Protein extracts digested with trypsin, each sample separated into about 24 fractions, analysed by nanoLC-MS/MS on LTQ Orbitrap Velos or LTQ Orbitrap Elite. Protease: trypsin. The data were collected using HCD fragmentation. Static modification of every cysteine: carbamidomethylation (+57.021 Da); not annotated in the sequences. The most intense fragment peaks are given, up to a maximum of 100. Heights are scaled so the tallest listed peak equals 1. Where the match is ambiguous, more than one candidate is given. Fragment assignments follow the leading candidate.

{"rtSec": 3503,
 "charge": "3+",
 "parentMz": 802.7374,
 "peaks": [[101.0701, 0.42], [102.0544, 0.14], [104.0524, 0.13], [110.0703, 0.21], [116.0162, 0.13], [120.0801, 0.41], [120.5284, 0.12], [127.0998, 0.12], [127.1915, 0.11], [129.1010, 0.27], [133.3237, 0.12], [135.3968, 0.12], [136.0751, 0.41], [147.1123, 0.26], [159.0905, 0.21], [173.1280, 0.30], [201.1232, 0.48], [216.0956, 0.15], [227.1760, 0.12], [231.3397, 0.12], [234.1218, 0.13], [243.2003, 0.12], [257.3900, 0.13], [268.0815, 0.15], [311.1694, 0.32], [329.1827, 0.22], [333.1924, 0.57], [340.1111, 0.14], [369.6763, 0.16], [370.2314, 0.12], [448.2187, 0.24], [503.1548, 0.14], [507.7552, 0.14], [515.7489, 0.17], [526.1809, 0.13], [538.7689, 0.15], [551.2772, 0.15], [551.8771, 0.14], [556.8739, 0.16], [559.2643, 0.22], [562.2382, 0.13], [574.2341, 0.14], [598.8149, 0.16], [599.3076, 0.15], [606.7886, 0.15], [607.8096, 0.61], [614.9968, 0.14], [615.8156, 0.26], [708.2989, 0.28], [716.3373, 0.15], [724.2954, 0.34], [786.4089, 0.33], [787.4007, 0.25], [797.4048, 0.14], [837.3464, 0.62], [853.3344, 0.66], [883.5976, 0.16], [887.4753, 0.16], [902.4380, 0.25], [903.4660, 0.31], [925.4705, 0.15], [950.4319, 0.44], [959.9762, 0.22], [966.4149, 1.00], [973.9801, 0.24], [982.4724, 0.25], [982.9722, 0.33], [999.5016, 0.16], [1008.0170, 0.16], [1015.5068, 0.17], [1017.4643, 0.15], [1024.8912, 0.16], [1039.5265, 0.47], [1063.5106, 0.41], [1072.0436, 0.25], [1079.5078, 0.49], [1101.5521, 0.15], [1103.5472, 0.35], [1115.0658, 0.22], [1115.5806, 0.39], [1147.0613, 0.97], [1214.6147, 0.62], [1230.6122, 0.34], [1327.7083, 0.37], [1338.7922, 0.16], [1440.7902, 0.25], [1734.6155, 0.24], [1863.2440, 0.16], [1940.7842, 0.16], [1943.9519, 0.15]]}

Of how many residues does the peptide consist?
20 residues in total.

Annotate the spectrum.
147.11 is y1; 333.19 is y2; 448.22 is y3; 724.30 is y5; 853.33 is y6; 966.41 is y7; 1079.51 is y8; 982.97 is y16++; 1039.53 is y17++; 1103.55 is y18++; 1147.06 is y19++; 201.12 is b2; 329.18 is b3; 887.48 is b8; 1214.61 is b11; 607.81 is b11++; 1327.71 is b12; 1440.79 is b13; 129.10 is y1-H2O; 216.10 is y3-NH3++; 1015.51 is y8-CH4SO; 973.98 is y16-H2O++; 1115.07 is y19-CH4SO++; 311.17 is b3-H2O; 598.81 is b11-H2O++; 599.31 is b11-NH3++; 173.13 is a2; 227.18 is internal LL; 101.07 is immonium Q; 102.05 is immonium E; 104.05 is immonium M; 159.09 is immonium W

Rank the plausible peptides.
ISQLTRMGPTELLIEM[Oxidation]EDWK
Confidence: confident
Could also be: none

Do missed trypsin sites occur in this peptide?
Missed cleavage count: 1; located after R6.

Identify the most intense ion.
What appears at m/z 966.4149 is y7, namely the last 7 residues (IEMEDWK), charge 1+.